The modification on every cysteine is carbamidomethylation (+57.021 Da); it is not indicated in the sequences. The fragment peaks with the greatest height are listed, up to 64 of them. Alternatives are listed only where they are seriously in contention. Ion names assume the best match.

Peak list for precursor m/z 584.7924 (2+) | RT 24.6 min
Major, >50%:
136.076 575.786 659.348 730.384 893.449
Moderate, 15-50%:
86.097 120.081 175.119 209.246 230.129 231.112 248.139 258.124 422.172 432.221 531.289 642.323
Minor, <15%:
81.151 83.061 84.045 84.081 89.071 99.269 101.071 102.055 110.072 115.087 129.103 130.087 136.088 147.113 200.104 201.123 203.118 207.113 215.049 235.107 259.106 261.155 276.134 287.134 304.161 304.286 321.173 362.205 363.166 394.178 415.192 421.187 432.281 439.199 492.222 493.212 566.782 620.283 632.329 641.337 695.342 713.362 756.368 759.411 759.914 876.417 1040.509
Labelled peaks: 893.449 (y7), 136.076 (immonium Y), 730.384 (y6), 575.786 (precursor-H2O++), 659.348 (y5), 531.289 (y4), 258.124 (b2-H2O), 248.139 (a2), 432.221 (y3), 120.081 (immonium F), 422.172 (b3-NH3), 175.119 (y1), 642.323 (y5-NH3), 101.071 (a1), 84.045 (immonium E-H2O), 276.134 (b2), 1040.509 (y8), 641.337 (y5-H2O), 439.199 (b3), 304.161 (y2), 493.212 (b4-NH3), 713.362 (y6-NH3), 421.187 (b3-H2O), 200.104 (int(AQ)), 235.107 (int(YA)), 207.113 (int(YA-CO)), 415.192 (y3-NH3), 492.222 (b4-H2O), 321.173 (y5-H2O++), 102.055 (immonium E), 363.166 (int(YAQ)), 620.283 (b5-H2O), 287.134 (y2-NH3), 259.106 (b2-NH3), 876.417 (y7-NH3)
Proposed peptide: QFYAQVQER (99%)
Chemical formula: C52H77N15O16
Cleavages seen: 8 of 8
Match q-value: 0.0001
Residues whose order the peaks leave open: none

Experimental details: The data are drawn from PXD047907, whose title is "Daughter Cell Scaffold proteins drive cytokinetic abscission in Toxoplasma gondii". This one is from Toxoplasma gondii GT1. Sample conditions: material: tachyzoites. Digestion protease: trypsin. Instrument: Q Exactive.